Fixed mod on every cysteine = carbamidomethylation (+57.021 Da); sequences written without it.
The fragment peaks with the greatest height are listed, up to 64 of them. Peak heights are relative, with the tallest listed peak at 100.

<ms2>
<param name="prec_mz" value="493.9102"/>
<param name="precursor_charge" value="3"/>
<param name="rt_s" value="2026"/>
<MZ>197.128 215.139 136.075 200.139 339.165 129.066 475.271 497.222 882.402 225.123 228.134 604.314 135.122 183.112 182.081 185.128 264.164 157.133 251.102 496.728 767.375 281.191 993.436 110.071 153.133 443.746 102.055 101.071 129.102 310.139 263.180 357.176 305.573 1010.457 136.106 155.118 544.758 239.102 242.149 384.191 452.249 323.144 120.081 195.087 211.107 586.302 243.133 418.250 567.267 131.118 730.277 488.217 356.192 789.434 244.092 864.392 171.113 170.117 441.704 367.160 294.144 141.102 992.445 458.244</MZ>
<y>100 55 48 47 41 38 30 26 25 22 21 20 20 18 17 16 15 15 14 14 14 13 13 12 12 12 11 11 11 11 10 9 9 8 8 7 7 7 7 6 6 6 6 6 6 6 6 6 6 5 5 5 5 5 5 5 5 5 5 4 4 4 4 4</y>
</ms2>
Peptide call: EINLQDYEGHQK(+6) (prob. 0.99)
Modified residues: a heavy SILAC label on K12
Molecular formula: C57[13C]6H96N18O23
Calculated monoisotopic mass: 1478.7097 Da
Cleavages seen: 10 of 11
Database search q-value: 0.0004
Peak identities:
y1 153.133
y2 281.191
y3 418.250
y4 475.271
y5 604.314
y6 767.375
y6(2+) 384.191
y7 882.402
y7(2+) 441.704
y8 1010.457
b2 243.133
b3 357.176
y1-H2O 135.122
y1-NH3 136.106
y2-H2O 263.180
y2-NH3 264.164
y4-NH3 458.244
y5-H2O 586.302
y5-NH3(2+) 294.144
y7-H2O 864.392
y8-H2O 992.445
y8-NH3 993.436
y8-H2O(2+) 496.728
y8-NH3(2+) 497.222
b2-H2O 225.123
b3-H2O 339.165
b4-H2O 452.249
a1 102.055
a2 215.139
int GH 195.087
int IN-CO 200.139
int IN 228.134
int LQ 242.149
int QD 244.092
int GHQ 323.144
int NLQ 356.192
Imm-Q 101.071
Imm-H 110.071
Imm-Y 136.075

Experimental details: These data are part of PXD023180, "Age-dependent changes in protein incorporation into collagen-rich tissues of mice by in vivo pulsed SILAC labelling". The sample was obtained from Mus musculus. Sample conditions: treatment: pulsed SILAC heavy lysine diet. Protease: trypsin. The fragments were produced by HCD.